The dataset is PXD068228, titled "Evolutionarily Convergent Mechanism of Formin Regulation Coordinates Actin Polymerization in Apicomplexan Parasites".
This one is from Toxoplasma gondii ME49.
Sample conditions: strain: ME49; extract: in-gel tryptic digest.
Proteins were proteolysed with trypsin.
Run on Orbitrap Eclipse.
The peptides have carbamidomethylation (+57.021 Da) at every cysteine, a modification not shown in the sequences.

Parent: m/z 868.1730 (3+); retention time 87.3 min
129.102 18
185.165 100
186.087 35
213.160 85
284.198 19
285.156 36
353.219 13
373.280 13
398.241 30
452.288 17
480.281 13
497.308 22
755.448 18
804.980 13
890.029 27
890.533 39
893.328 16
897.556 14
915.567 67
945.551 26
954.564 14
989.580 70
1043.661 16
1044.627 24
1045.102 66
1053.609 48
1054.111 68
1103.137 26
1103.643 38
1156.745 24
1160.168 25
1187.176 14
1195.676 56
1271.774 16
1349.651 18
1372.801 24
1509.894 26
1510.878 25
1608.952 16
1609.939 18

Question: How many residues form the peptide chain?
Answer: 24 residues in total.

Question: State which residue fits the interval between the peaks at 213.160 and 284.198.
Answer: Peak-to-peak difference 71.038; matches alanine (A), residue mass 71.037.

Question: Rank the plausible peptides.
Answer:
* LVANVQAQGIVHTDIKPANFLLLK: 0.99

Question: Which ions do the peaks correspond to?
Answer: 129.10: y1-18; 185.17: a2; 186.09: int(AN); 213.16: b2; 284.20: b3; 285.16: int(VAN); 373.28: y3; 398.24: b4; 480.28: b5-17; 497.31: b5; 755.45: y13^2+; 804.98: y14^2+; 890.03: y16^2+; 890.53: y16^2+ 13C; 915.57: y8; 945.55: y17-17^2+; 989.58: y18^2+; 1043.66: y9; 1045.10: y19-17^2+; 1053.61: y19^2+; 1054.11: y19^2+ 13C; 1103.14: y20^2+; 1103.64: y20^2+ 13C; 1156.75: y10; 1160.17: y21^2+; 1187.18: y22-17^2+; 1195.68: y22^2+; 1271.77: y11; 1509.89: y13; 1608.95: y14

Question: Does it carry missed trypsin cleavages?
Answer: No missed sites.

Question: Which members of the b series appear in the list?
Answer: b2, b3, b4 and b5.